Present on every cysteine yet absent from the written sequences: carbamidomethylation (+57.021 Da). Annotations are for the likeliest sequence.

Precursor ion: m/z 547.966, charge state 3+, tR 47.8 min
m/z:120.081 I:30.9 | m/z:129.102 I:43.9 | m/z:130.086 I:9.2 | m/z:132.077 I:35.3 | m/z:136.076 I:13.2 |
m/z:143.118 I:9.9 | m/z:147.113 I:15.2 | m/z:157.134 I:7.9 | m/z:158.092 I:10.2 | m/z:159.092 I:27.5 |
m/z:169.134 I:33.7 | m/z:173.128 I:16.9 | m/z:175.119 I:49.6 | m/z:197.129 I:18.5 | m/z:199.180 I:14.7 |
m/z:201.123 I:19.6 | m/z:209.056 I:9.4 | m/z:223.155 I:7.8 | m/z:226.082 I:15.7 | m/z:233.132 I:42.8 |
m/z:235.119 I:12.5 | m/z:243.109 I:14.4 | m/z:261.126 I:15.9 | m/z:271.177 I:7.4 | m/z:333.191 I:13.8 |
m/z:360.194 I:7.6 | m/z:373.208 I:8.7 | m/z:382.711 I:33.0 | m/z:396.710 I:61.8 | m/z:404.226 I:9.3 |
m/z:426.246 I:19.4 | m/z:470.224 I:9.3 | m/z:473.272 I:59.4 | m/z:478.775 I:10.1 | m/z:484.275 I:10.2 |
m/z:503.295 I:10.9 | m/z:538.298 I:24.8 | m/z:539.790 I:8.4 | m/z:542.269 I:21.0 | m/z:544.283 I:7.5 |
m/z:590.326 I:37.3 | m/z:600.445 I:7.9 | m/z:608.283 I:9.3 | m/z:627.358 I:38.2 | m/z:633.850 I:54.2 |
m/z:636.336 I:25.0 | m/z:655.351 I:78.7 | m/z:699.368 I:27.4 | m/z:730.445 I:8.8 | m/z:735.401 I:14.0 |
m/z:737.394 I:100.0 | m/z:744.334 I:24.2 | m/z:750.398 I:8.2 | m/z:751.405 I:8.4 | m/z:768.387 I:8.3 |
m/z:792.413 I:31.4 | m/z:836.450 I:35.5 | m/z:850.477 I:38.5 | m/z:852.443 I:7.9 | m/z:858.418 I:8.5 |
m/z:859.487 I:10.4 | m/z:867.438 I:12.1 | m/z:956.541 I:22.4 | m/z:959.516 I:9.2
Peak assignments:
m/z 120.081: imm(F)
m/z 158.092: y1-NH3+
m/z 175.119: y1+
m/z 333.191: y3+
m/z 360.194: y7-H2O++
m/z 396.710: b7++
m/z 404.226: y4+
m/z 503.295: y5+
m/z 542.269: b5+
m/z 590.326: y6+
m/z 627.358: a6+
m/z 655.351: b6+
m/z 699.368: y13-NH3++
m/z 737.394: y7+
m/z 792.413: b7+
m/z 850.477: y8+
Top hit: AREQGIHIFSVAASR 0.99
Modified residues: none
Chemical formula: C71H116N24O21
Share of listed intensity explained: 40%
Backbone bonds with an ion: 9 of 14
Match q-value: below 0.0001
Protein match: Collagen alpha-2(VI) chain (LOC127365708, A0A8C4HKA0)
Residues: 193-207
Taxon: Dicentrarchus labrax
Stretches of unproven order: A1-G5, A13-S14

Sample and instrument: Organism(s): Dicentrarchus labrax. Experimental condition: material: liver; time: 85 days of feeding. Proteins were digested with trypsin. Spectra from Q Exactive.